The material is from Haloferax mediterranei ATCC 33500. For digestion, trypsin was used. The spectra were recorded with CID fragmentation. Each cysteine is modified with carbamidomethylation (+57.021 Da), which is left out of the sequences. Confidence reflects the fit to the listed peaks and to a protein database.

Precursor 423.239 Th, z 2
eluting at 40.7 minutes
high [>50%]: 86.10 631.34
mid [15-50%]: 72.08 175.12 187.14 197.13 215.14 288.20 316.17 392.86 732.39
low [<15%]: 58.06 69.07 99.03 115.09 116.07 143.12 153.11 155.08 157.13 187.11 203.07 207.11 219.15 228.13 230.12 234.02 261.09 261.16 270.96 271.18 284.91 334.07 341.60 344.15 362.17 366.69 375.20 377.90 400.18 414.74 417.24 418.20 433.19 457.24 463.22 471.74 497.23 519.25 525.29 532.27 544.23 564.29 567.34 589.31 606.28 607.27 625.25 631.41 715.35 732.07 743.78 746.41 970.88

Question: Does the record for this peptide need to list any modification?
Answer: No.

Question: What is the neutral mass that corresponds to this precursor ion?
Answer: The neutral mass is 844.463 Da, from (m/z − 1.00728) × 2.

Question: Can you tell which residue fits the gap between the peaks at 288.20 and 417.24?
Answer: Gap 129.04: glutamate (E), residue mass 129.04.

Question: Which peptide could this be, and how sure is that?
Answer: ITVDELR
P(correct): 0.99

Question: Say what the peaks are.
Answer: 72.08 -> imm(V), 86.10 -> imm(L/I), 175.12 -> y1, 187.14 -> a2, 197.13 -> b2-H2O, 215.14 -> b2, 271.18 -> y2-NH3, 288.20 -> y2, 316.17 -> y5++, 344.15 -> internal-VDE, 417.24 -> y3, 532.27 -> y4, 631.34 -> y5, 732.39 -> y6

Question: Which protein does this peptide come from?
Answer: Aspartokinase (lysC, I3R0J2), residues 193 to 199.